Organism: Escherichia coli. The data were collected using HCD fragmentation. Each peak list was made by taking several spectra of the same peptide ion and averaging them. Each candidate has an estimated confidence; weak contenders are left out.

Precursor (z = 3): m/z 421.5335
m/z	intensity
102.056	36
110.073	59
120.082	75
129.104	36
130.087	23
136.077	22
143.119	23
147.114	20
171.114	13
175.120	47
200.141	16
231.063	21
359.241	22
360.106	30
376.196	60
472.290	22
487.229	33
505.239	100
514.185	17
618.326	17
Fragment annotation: 102.06 [Imm-E] | 175.12 [y1] | 231.06 [b2] | 360.11 [b3] | 376.20 [y3] | 487.23 [y4-18] | 505.24 [y4] | 618.33 [y5]
Assignment: DDELTAIESNR
Reliability: high, 99%
Elemental formula: C50H83N15O23
Share of listed intensity explained: 49%
Backbone bonds with an ion: 6 of 10
From protein: RNA polymerase-associated protein RapA (rapA, P60240)
Taxon: Escherichia coli